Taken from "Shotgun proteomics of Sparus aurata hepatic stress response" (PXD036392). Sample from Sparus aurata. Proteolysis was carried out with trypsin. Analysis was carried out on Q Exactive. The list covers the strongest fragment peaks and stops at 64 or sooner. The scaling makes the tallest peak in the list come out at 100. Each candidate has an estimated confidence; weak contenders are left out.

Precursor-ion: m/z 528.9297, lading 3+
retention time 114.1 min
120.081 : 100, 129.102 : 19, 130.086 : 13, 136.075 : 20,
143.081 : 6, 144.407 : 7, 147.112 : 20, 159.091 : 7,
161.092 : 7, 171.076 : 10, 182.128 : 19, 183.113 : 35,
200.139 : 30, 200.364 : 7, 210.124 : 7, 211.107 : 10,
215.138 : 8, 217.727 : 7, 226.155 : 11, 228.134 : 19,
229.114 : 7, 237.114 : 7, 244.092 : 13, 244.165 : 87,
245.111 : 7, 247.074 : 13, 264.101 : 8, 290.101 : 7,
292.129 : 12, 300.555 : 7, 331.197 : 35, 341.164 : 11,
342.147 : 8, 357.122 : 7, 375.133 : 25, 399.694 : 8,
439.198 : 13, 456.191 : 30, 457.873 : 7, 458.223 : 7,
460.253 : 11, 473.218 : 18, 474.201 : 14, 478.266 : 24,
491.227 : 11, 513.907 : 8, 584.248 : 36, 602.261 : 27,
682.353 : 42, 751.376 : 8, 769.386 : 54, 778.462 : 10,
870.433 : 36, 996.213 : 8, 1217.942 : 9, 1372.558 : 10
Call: QVMDQITSGFFSPK
P(correct): 99%
Mods: none | Mass error: +1.2 ppm | Share of listed intensity explained: 74% | Backbone bonds with an ion: 10 of 13 | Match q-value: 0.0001 | Protein match: Alpha-1,4 glucan phosphorylase (PYGL, A0A671WE08) | Location: 739-752 | Species: Sparus aurata | Neutral mass: 1583.767 Da
Ions assigned:
147.112  y1
244.165  y2
331.197  y3
478.266  y4
682.353  y6
769.386  y7
870.433  y8
228.134  b2
474.201  b4
602.261  b5
129.102  y1-H2O
130.086  y1-NH3
226.155  y2-H2O
460.253  y4-H2O
751.376  y7-H2O
210.124  b2-H2O
211.107  b2-NH3
341.164  b3-H2O
342.147  b3-NH3
456.191  b4-H2O
584.248  b5-H2O
200.139  a2
215.138  internal-IT
244.092  internal-DQ
247.074  internal-MD
292.129  internal-SGF
375.133  internal-MDQ
439.198  internal-SGFF
458.223  internal-DQIT
120.081  imm. F